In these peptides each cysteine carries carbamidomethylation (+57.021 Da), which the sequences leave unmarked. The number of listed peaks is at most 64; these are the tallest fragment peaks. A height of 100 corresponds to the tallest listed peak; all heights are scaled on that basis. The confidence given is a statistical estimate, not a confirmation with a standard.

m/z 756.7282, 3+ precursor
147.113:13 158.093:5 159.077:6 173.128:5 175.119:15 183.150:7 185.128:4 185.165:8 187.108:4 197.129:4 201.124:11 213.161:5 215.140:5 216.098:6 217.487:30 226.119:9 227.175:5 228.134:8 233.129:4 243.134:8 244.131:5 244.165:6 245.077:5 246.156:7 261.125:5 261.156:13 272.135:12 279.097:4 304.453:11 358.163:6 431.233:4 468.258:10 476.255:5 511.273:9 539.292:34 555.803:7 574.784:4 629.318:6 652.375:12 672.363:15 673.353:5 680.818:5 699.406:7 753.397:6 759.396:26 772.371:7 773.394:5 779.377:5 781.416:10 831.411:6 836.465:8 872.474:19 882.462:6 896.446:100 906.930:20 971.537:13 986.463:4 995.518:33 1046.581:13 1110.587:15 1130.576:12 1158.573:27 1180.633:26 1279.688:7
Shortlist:
  RDPVALEDVYPIHM[Oxidation]ILENK, high, 99%
Modified residues: oxidation on M14 | Formula: C101H162N26O31S | Calculated monoisotopic mass: 2267.1620 Da | Precursor mass error: +0.3 ppm | Matched intensity: 53% | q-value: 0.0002 | Protein match: General transcription factor 3C polypeptide 1 (GTF3C1, Q12789) | Position in protein: 89-107 | Measured neutral mass: 2267.163 Da
Identified fragments:
- y1, 147.113
- y2, 261.156
- y9, 1110.587
- y9(2+), 555.803
- b2, 272.135
- b4, 468.258
- b5, 539.292
- b6, 652.375
- b7, 781.416
- b8, 896.446
- b9, 995.518
- b10, 1158.573
- b13(2+), 753.397
- y2-NH3, 244.131
- y6-CH4SO, 699.406
- y7-CH4SO, 836.465
- y7-H2O, 882.462
- b4-NH3(2+), 226.119
- a10, 1130.576
- internal-AL, 185.128
- internal-PV, 197.129
- internal-LE-CO, 215.140
- internal-IL, 227.175
- internal-YP-CO, 233.129
- internal-LE, 243.134
- internal-ED, 245.077
- internal-YP, 261.125
- internal-LED, 358.163

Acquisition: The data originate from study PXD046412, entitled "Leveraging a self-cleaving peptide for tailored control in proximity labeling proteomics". Organism: Homo sapiens. Sample details: material: cells; extract: streptavidin pull-down of biotinylated proteins. Enzyme: trypsin. Measurements were performed with Q Exactive HF as the instrument. Fragments with a clear isotope pattern were recalculated as singly charged ions.